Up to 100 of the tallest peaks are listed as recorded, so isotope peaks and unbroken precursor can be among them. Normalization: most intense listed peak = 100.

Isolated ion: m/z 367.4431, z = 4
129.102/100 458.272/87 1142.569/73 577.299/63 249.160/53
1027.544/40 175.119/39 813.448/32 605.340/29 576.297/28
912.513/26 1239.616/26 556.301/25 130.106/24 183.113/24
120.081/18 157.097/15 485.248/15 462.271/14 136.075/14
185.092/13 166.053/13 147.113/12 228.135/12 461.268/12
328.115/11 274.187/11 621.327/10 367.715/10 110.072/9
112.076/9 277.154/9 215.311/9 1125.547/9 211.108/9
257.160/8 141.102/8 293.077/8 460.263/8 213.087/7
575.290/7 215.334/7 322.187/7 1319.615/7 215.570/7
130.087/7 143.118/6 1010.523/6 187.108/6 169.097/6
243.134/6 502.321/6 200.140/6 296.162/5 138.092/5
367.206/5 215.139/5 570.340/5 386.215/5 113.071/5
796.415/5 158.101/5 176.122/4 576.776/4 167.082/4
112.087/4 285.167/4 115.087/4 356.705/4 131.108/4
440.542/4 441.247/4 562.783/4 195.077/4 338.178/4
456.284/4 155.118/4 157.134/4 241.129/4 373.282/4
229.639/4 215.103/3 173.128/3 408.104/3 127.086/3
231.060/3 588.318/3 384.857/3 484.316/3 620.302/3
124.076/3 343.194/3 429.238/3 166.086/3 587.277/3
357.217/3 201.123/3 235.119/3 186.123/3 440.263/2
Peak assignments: 175.119 = y(1) +R | 322.187 = y(2) +F | 556.301 = y(4) +PH | 356.705 = y(5)²⁺ +R | 813.448 = y(6) +T | 912.513 = y(7) +V | 1027.544 = y(8) +D | 1142.569 = y(9) +D | 1239.616 = y(10) +P | 228.135 = b(2) +IN | 796.415 = y(6)-NH3 | 1010.523 = y(8)-NH3 | 1125.547 = y(9)-NH3 | 562.783 = y(9)-H2O²⁺ | 211.108 = b(2)-NH3 | 200.140 = a(2) | 328.115 = internal-PDD | 110.072 = immonium H | 112.087 = immonium R-NH3 | 120.081 = immonium F | 176.122 = y(1) isotope
Sequence: INPDDVTRPHFR
Confidence: secure
Calculated mass: 1465.7426 Da | Intensity explained: 31% | Bond coverage: 9 of 11 | Neutral mass: 1465.743 Da | Termini: one end was not made by the enzyme

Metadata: The sample originates from Mus musculus. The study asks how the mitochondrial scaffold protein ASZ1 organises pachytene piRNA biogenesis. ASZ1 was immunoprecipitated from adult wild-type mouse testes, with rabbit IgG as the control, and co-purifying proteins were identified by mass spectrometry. Recorded for this sample: material: testis; genotype: wild type; time: adult; extract: immunoprecipitate. The digesting enzyme was trypsin. Instrument of acquisition: Q Exactive. Fragment peaks have been charge-reduced to 1+ wherever their charge could be determined.